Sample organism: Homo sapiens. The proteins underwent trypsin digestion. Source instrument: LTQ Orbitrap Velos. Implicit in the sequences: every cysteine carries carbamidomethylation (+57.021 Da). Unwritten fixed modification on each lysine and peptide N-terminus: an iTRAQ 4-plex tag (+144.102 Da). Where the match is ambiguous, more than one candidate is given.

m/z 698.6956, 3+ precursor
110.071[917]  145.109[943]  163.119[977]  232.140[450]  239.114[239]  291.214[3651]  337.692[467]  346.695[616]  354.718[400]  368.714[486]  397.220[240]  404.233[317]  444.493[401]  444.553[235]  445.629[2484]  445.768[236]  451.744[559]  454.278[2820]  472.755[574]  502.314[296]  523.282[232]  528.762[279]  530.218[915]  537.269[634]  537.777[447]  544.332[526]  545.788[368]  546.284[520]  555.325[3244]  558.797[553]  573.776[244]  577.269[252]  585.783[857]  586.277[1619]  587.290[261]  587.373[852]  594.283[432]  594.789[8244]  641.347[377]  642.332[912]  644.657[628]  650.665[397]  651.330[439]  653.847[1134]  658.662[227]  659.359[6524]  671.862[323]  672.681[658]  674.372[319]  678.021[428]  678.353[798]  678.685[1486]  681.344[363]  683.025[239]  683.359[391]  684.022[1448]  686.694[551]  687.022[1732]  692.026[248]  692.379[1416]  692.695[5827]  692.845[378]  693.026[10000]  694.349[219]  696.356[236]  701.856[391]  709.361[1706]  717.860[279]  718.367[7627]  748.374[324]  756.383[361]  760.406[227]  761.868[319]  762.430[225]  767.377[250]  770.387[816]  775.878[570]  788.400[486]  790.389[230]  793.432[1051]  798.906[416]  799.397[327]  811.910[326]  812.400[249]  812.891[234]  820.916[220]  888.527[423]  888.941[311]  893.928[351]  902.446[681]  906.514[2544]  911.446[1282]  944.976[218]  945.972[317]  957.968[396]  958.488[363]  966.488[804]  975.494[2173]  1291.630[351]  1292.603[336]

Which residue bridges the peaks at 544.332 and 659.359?
Taking the difference yields 115.027, in agreement with aspartate (D), residue mass 115.027.

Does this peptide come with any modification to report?
Modifications to report: none.

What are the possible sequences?
#1 SVGRDEREDITHTYK (confidence 99%)

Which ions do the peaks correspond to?
y_1 at 291.214; y_2 at 454.278; y_3 at 555.325; y_4 at 692.379; y_4^2 at 346.695; y_5 at 793.432; y_5^2 at 397.220; y_6 at 906.514; y_9^2 at 653.847; y_10^2 at 718.367; y_11^2 at 775.878; b_1 at 232.140; b_4 at 544.332; b_5 at 659.359; b_6 at 788.400; b_7^2 at 472.755; b_9^2 at 594.789; b_10^2 at 651.330; b_11^2 at 701.856; b_12^2 at 770.387; b_13^2 at 820.916; b_14^2 at 902.446; y_4-18 at 674.372; y_4-18^2 at 337.692; y_10-18^2 at 709.361; b_5-18 at 641.347; b_5-17 at 642.332; b_8-17^2 at 528.762; b_9-18^2 at 585.783; b_9-17^2 at 586.277; b_11-18^2 at 692.845; b_12-17^2 at 761.868; b_13-18^2 at 811.910; b_13-17^2 at 812.400; b_14-17^2 at 893.928; a_6 at 760.406; prec-18^3 at 692.695; prec-17^3 at 693.026; int(TH) at 239.114; int(DERE) at 530.218; imm(H) at 110.071; whole tag at 145.109; b_13-17^2 iso1 at 812.891

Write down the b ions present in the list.
b1, b4, b5, b6, b7, b9, b10, b11, b12, b13 and b14.

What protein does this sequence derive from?
Protein-glutamine gamma-glutamyltransferase 2 (TGM2, P21980), residues 430 to 444.

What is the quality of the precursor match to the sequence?
Using the theoretical m/z of 698.6988, one obtains an error of -4.6 ppm.

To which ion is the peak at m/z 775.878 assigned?
Identity of m/z 775.878: y_11^2 - the last 11 residues (DEREDITHTYK), charge 2+.